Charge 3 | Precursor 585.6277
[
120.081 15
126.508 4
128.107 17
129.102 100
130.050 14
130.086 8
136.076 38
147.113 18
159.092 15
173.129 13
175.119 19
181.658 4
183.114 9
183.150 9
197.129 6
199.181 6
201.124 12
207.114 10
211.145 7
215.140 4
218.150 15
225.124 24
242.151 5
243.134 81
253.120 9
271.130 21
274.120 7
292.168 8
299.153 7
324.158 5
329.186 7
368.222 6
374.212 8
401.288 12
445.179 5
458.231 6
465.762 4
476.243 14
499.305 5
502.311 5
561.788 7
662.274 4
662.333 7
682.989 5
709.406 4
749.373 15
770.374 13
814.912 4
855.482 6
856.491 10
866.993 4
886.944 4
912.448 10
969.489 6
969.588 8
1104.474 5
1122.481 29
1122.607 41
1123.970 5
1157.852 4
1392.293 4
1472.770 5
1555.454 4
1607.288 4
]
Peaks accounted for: y1-H2O (129.102), a2 (243.134), Imm-Y (136.076), b2 (271.130), y1 (147.113), y2 (218.150), Imm-W (159.092), y4 (476.243), a1 (130.050), y2-NH3 (201.124), b2-H2O (253.120), y1-NH3 (130.086), y3-H2O (329.186), y4-H2O (458.231), b3-H2O (324.158)
Interpretation: [Acetyl]-DLAYKPLYSWEEAK 0.90
Modified residues: acetylation on the N-terminus
Chemical formula: C83H119N17O25
Monoisotopic mass: 1753.8563 Da
Explained intensity: 46%
Cleavages seen: 4 of 13
Order not fixed by the main ion series: D1-L2, A3-W10

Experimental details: The sample was taken from Homo sapiens. Sample details: clinical group: histologically normal; time: adult; material: adrenal gland; extract: SDS-PAGE gel protein fractionation; method: gel fractionation, LTQ Orbitrap Elite; fraction: 16. Peptides were generated by digestion with trypsin. MS/MS fragmentation: HCD.